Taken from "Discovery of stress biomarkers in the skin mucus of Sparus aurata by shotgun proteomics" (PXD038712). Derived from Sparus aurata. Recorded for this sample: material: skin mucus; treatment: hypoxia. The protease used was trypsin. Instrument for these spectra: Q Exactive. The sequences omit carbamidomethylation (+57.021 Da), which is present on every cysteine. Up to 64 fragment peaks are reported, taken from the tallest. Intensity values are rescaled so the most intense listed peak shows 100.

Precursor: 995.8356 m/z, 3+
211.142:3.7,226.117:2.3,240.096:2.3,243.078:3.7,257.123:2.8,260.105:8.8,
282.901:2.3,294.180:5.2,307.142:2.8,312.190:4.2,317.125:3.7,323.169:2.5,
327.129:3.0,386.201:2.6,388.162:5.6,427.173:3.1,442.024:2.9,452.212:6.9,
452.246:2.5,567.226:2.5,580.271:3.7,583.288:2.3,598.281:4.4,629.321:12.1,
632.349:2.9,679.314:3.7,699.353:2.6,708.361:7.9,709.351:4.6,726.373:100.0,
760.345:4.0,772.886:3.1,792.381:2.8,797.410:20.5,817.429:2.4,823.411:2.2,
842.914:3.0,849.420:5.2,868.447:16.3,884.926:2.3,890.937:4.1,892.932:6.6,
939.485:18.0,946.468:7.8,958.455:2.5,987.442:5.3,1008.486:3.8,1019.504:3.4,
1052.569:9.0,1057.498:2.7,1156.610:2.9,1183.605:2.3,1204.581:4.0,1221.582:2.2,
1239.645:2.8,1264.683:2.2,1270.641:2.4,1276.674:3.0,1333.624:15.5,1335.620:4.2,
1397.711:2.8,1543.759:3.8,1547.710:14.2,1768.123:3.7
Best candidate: MQQPAVHVQGQEPLTASMLAAAPPQEQK (99%)
Modified residues: none | Chemical formula: C128H209N37O41S2 | Monoisotopic mass: 2984.4848 Da | Intensity explained: 73% | Bond coverage: 15 of 27 | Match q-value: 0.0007 | Order taken from the database: M1-Q2, P4-H7, V8-Q9, G10-Q11, P13-L14, T15-A16, P24-K28
Explained peaks: internal PL 211.142 | internal QP 226.117 | b2-NH3 243.078 | internal QQ 257.123 | b2 260.105 | internal PLT-H2O 294.180 | internal PLT 312.190 | internal PPQ 323.169 | y3-H2O 386.201 | b3 388.162 | internal PPQE 452.212 | internal PPQEQ 580.271 | y5 629.321 | internal PAVHVQ 632.349 | y6-H2O 708.361 | y6-NH3 709.351 | y6 726.373 | b7 792.381 | y7 797.410 | b16-H2O 2+ 849.420 | y8 868.447 | b17-H2O 2+ 892.932 | y9 939.485 | y18-H2O 2+ 946.468 | b18-H2O 2+ 958.455 | b9 1019.504 | y10 1052.569 | y11 1183.605 | b11 1204.581 | y12 1270.641 | b12 1333.624 | b14 1543.759